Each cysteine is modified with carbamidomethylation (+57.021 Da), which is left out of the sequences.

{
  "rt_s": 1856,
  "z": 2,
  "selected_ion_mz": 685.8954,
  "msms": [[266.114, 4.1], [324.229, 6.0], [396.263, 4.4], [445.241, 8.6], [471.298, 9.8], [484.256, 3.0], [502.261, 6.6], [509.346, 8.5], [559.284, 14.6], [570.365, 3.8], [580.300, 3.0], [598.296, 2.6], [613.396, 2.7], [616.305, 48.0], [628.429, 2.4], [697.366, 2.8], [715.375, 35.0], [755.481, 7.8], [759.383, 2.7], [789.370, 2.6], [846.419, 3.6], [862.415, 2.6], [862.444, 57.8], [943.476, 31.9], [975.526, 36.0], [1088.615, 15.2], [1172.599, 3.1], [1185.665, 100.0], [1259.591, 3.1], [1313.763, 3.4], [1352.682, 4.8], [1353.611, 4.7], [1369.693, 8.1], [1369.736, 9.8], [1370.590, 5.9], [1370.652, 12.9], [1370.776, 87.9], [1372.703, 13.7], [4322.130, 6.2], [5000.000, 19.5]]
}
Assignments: 1185.665 -> y13 | 1370.776 -> precursor | 862.444 -> y10 | 616.305 -> y8 | 975.526 -> y11 | 715.375 -> y9 | 1088.615 -> y12 | 559.284 -> y7 | 471.298 -> internal-PIIF | 445.241 -> y5 | 509.346 -> b5 | 755.481 -> b7 | 502.261 -> y6 | 324.229 -> internal-PII | 396.263 -> b4 | 570.365 -> internal-PIIFV | 1313.763 -> y14 | 484.256 -> y6-H2O | 697.366 -> y9-H2O | 598.296 -> y8-H2O
Proposed peptide: GKPIIFVGGGPGSGK [favoured, 65%]; GKPLIFVGGGPGSGK [outside chance, 35%]
The I/L forms fit the peaks equally well.

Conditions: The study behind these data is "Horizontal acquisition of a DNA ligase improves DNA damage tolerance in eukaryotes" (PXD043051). Sample: Adineta vaga. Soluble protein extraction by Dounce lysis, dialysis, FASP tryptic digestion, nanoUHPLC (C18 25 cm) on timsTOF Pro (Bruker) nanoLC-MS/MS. Experimental condition: material: whole animal soluble protein extract. Enzyme: trypsin. Tandem mass spectra were obtained on timsTOF Pro.